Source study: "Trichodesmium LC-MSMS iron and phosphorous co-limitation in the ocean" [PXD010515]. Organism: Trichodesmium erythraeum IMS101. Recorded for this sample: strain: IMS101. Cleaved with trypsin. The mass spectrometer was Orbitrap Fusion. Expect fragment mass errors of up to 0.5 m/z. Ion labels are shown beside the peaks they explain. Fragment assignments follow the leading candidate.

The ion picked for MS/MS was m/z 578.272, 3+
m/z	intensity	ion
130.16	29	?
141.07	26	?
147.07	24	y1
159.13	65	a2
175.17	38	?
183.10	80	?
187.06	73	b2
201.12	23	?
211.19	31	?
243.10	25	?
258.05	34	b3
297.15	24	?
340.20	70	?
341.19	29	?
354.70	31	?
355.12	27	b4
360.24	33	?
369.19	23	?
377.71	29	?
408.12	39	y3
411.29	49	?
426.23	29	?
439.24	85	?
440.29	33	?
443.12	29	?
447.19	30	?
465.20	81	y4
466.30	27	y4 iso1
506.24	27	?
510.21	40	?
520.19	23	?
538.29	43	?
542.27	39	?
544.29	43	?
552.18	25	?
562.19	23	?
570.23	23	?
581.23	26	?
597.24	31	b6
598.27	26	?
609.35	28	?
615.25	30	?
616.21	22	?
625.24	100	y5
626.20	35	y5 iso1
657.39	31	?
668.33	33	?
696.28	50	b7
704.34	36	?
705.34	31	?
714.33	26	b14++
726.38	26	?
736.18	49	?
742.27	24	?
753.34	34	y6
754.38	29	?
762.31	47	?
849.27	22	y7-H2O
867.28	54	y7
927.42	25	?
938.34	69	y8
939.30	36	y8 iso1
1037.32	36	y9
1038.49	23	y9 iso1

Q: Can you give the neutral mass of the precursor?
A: Mass (neutral) 1731.794 Da, computed as (m/z − 1.00728) × 3.

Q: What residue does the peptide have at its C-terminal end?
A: Lysine, symbol K.

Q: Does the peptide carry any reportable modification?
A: Yes, the peptide bears carbamidomethylation on C12 and carbamidomethylation on C15.

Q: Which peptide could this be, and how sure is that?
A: GEAPIEVVANQC[+57.0215]GTC[+57.0215]K
P(correct): 99%

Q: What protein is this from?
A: Glucose-methanol-choline oxidoreductase (Tery_0275, Q119R7), residues 434 to 449.